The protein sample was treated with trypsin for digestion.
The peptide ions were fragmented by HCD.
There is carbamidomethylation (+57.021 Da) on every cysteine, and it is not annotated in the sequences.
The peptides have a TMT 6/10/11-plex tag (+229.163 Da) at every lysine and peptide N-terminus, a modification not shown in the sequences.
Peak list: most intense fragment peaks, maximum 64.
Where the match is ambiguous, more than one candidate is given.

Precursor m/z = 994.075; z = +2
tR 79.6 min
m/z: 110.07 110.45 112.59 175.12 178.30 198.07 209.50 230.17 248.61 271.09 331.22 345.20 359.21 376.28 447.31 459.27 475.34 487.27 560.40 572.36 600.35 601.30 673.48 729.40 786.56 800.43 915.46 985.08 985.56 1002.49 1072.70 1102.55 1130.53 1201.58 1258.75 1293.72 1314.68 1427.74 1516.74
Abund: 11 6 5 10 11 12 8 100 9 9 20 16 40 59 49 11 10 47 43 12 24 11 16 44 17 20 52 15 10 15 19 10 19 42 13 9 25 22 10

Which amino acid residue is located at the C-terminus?
Lysine [K].

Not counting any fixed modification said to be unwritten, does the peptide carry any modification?
Nope.

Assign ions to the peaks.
{"376.28": "y1 +K", "447.31": "y2 +A", "560.40": "y3 +L", "673.48": "y4 +L", "786.56": "y5 +L", "1072.70": "y8 +SQA", "1258.75": "y10 +AD", "359.21": "b1 +E", "487.27": "b2 +Q", "600.35": "b3 +L", "729.40": "b4 +E", "800.43": "b5 +A", "915.46": "b6 +D", "1002.49": "b7 +S", "1201.58": "b9 +QA", "1314.68": "b10 +L", "1427.74": "b11 +L", "331.22": "a1", "459.27": "a2", "572.36": "a3", "985.08": "p-H2O++", "985.56": "p-NH3++", "230.17": "tag ion"}

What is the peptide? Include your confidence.
EQLEADSQALLLAK
Confidence in the match: near certain, 99%